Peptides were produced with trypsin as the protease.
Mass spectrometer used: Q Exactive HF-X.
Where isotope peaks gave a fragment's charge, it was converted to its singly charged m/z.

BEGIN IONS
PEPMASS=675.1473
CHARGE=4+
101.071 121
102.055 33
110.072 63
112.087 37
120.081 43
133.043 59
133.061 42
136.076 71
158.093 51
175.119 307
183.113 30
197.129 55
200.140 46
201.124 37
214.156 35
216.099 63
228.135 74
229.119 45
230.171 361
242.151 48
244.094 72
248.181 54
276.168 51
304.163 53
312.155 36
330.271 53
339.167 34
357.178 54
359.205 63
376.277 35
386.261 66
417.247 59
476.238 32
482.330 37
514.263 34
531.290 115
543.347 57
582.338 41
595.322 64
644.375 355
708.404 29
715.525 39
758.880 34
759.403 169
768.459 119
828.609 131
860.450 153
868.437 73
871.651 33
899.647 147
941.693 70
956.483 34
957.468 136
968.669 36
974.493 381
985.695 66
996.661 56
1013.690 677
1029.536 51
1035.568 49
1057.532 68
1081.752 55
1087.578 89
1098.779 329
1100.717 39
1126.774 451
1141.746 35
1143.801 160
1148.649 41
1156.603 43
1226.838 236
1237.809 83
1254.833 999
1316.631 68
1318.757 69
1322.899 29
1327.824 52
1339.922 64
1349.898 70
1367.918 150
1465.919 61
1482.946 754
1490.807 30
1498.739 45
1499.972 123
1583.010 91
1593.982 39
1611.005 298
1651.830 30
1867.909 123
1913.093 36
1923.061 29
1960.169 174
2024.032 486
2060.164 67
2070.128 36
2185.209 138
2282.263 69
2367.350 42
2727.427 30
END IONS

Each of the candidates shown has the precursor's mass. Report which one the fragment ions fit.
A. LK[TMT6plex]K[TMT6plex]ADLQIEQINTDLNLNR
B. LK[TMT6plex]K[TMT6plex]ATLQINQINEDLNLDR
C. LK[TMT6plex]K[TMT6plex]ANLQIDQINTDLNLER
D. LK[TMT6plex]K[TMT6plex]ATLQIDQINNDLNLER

LK[TMT6plex]K[TMT6plex]ANLQIDQINTDLNLER, option C.

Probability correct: 99%
Explained peaks:
y1: 175.12
y2: 304.16
y3: 417.25
y4: 531.29
y5: 644.38
y6: 759.40
y7: 860.45
y8: 974.49
y9: 1087.58
b3: 828.61
b4: 899.65
b5: 1013.69
b6: 1126.77
b7: 1254.83
b8: 1367.92
b9: 1482.95
b10: 1611.01
y1-17: 158.09
y4-17: 514.26
y8-18: 956.48
y8-17: 957.47
b5-17: 996.66
b7-17: 1237.81
b8-18: 1349.90
b9-17: 1465.92
b10-17: 1593.98
a4: 871.65
a5: 985.70
a6: 1098.78
a7: 1226.84
a8: 1339.92
a10: 1583.01
NL-28 internal: 200.14
ID-28 internal: 201.12
LQ-28 internal: 214.16
NT internal: 216.10
NL internal: 228.14
ID internal: 229.12
LQ internal: 242.15
DQ internal: 244.09
QID internal: 357.18
K[TMT6plex]AN internal: 543.35
K[TMT6plex]K[TMT6plex] internal: 715.53
Q immonium: 101.07
E immonium: 102.06
R-17 immonium: 112.09
tag ion: 230.17